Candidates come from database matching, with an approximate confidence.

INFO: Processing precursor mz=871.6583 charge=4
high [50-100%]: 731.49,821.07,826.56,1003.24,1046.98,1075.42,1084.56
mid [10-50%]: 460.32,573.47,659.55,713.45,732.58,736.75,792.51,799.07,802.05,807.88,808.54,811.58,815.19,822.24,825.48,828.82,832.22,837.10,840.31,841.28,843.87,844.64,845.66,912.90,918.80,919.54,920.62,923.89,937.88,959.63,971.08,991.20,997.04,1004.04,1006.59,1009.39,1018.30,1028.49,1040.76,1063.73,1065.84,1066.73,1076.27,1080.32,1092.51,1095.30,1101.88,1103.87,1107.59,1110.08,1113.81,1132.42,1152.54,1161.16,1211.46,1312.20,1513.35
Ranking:
1. KESES[+27.9949]C[+57.0215]DC[+57.0215]LQGFQLTHSLGGGTGSGMGTLLISK [speculative]
2. KES[+27.9949]ESC[+57.0215]DC[+57.0215]LQGFQLTHSLGGGTGSGMGTLLISK [speculative]
3. [+27.9949]-KESESC[+57.0215]DC[+57.0215]LQGFQLTHSLGGGTGSGMGTLLISK [speculative]
4. K[+27.9949]ESESC[+57.0215]DC[+57.0215]LQGFQLTHSLGGGTGSGMGTLLISK [speculative]
These differ only in where the modification sits.
Measured neutral mass: 3482.604 Da
Peak annotations (top candidate): y4 (460.32) | y5 (573.47) | y7-18 (713.45) | y7 (731.49) | y7 isotope (732.58) | b22^3 (807.88) | y25^3 (821.07) | y18^2 (837.10) | y9 (919.54) | y9 isotope (920.62) | y10 (1006.59) | b17^2 (1018.30) | y11 (1063.73) | b18^2 (1075.42) | b31^3 (1084.56) | b19^2 (1103.87) | y23^2 (1110.08) | b20^2 (1132.42) | b22^2 (1211.46)

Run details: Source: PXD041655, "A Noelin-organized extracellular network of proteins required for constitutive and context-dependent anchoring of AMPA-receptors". The study covers Mus musculus and Rattus norvegicus. Recorded for this sample: method: Orbitrap Elite, nanoLC-MS/MS, CID top-10, positive; genotype: wild type; treatment: affinity purification with anti-GluA1-4 antibody mix. Proteins were digested with trypsin. Fragmentation method: CID. MS2 resolution: low (0.5 m/z tolerance).